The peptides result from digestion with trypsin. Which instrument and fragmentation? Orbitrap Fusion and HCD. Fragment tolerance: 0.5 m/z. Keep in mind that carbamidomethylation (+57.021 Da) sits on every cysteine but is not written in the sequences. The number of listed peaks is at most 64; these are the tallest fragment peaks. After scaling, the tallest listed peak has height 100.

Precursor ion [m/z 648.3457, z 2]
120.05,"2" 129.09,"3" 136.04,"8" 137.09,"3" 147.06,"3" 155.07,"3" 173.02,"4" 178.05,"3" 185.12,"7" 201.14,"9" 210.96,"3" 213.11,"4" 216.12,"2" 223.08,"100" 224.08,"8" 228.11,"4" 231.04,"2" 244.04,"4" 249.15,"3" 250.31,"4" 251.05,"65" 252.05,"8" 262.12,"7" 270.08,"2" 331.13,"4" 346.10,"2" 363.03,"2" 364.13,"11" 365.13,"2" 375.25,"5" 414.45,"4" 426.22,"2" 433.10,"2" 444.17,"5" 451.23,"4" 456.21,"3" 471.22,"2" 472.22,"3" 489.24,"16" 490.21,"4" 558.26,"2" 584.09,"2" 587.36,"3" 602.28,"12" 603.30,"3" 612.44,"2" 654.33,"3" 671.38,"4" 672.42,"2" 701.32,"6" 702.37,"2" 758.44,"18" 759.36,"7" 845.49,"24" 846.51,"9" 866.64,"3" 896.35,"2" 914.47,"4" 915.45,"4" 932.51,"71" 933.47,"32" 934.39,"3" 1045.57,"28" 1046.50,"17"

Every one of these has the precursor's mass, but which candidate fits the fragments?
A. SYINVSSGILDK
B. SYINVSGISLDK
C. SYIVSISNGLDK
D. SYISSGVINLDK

D, sequence SYISSGVINLDK.

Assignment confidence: confident, 99%
Matched peaks: y(1) = 147.06; y(2) = 262.12; y(3) = 375.25; y(4) = 489.24; y(5) = 602.28; y(6) = 701.32; y(7) = 758.44; y(8) = 845.49; y(9) = 932.51; y(10) = 1045.57; b(2) = 251.05; b(3) = 364.13; b(4) = 451.23; y(1)-H2O = 129.09; y(2)-H2O = 244.04; y(4)-H2O = 471.22; y(4)-NH3 = 472.22; y(9)-H2O = 914.47; y(9)-NH3 = 915.45; b(3)-H2O = 346.10; b(4)-H2O = 433.10; a(2) = 223.08; Y immonium = 136.04; b(3) isotope = 365.13; y(4) isotope = 490.21; y(5) isotope = 603.30; y(6) isotope = 702.37; y(7) isotope = 759.36; y(8) isotope = 846.51; y(9) isotope = 933.47; y(10) isotope = 1046.50